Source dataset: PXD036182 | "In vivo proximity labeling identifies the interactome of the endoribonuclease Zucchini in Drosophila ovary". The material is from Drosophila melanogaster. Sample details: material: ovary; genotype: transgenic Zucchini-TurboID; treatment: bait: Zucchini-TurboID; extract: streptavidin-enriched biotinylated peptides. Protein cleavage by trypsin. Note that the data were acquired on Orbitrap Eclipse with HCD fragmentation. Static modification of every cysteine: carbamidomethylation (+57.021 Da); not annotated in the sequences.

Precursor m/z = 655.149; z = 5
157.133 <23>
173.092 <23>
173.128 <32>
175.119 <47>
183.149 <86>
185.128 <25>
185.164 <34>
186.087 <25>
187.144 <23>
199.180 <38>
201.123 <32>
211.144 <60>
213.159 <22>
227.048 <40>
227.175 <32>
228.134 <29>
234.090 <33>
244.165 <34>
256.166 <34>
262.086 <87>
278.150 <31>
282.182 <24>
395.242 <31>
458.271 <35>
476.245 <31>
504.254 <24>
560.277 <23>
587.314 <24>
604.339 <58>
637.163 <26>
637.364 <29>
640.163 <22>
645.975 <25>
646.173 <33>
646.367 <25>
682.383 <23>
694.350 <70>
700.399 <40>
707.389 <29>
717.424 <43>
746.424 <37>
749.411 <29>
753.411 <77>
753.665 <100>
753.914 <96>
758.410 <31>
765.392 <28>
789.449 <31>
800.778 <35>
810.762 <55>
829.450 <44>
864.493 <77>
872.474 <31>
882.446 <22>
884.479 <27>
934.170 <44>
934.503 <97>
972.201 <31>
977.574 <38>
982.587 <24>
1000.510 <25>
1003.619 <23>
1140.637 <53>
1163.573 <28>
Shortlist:
1. TCPLANSQYATVREEKGIIYLFIKTAER (90%)
Modified residues: only the fixed ones
Elemental formula: C146H235N39O44S
Protein: Protein MAK16 homolog (Rbm13, Q9W3B2)
Position in protein: 42-69
Protein's organism: Drosophila melanogaster
Order not shown by the fragments: T1-C2, P3-L4, A5-N6, S7-Q8, A10-I19, T25-E27
Identified fragments: {"y1": 175.12, "a2": 234.09, "b2": 262.09, "int(PLA)": 282.18, "y4": 476.25, "y5-NH3": 587.31, "y5": 604.34, "y6-NH3": 700.40, "y6": 717.42, "y19+++": 746.42, "y20+++": 800.78, "y7": 864.49, "y22+++": 872.47, "y24+++": 934.17, "y24+++ 13C": 934.50, "y8": 977.57, "y9": 1140.64}